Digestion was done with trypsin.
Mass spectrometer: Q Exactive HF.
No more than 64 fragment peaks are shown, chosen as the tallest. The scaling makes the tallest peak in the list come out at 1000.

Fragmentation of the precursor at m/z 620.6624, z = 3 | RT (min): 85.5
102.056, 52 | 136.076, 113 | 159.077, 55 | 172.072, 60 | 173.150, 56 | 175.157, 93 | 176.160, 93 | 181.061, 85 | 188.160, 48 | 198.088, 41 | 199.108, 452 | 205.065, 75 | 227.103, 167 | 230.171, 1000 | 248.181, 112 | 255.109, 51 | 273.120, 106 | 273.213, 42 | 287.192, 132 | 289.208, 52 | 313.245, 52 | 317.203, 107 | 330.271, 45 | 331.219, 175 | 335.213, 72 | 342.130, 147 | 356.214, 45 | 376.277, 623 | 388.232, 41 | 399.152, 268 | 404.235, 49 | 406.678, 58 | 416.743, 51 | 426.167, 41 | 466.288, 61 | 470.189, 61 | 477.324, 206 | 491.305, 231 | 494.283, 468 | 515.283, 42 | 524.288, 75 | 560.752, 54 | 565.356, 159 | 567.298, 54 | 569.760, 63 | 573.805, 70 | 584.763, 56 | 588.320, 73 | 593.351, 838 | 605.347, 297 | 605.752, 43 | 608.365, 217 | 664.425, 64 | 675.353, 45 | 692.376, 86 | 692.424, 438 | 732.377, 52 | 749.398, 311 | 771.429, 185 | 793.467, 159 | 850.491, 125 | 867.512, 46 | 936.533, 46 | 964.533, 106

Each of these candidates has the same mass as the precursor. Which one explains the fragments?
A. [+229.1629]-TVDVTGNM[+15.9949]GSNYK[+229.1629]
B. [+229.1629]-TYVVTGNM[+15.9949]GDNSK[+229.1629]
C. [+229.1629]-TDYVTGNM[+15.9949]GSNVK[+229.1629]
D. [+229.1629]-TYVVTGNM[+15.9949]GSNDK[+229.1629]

D. Matches (b and y ions) = 2 for A, 10 for B, 2 for C and 12 for D.

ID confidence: 0.99
Peak annotations: 136.076: imm Y, 159.077: TG internal, 172.072: GN internal, 205.065: M[+15.9949]G internal, 230.171: whole tag, 255.109: TGN-H2O internal, 273.120: TGN internal, 331.219: b1+, 376.277: y1+, 466.288: a2+, 491.305: y2+, 494.283: b2+, 565.356: a3+, 588.320: y3-NH3+, 593.351: b3+, 605.347: y3+, 664.425: a4+, 675.353: y4-NH3+, 692.376: y4+, 692.424: b4+, 732.377: y5-NH3+, 749.398: y5+, 793.467: b5+, 850.491: b6+, 936.533: a7+, 964.533: b7+